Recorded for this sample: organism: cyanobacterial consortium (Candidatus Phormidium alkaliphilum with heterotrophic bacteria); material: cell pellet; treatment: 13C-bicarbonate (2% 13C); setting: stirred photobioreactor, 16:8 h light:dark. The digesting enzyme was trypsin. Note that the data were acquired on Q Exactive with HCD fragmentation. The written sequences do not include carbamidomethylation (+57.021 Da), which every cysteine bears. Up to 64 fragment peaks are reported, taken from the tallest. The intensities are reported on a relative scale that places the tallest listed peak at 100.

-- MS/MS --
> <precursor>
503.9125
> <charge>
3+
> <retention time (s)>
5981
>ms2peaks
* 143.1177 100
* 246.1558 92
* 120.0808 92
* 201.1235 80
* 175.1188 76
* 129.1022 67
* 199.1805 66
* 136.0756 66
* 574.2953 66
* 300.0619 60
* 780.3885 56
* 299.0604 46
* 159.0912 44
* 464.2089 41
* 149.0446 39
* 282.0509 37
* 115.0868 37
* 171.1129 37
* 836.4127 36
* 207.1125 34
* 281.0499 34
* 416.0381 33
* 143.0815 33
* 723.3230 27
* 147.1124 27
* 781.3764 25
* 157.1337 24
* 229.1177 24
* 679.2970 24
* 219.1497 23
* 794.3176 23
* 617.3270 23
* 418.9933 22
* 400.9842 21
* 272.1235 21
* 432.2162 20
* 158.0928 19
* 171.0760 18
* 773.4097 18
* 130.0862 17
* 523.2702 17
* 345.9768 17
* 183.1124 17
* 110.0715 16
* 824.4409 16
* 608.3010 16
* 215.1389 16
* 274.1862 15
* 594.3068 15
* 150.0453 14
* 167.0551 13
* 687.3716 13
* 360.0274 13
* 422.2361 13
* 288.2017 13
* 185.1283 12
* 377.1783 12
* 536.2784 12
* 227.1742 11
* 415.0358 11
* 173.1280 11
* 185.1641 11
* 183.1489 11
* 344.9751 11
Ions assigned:
175.1188	y1 +R
377.1783	y3 +SD
464.2089	y4 +S
679.2970	y6 +SQ
794.3176	y7 +D
143.0815	b2 +AA
272.1235	b3 +E
617.3270	b6 +VFV
158.0928	y1-NH3
115.0868	a2
120.0808	immonium F
Best candidate: AAEVFVVDSQSSDR 99%
Calculated mass: 1508.7107 Da
Matched intensity: 20%
Bond coverage: 8 of 13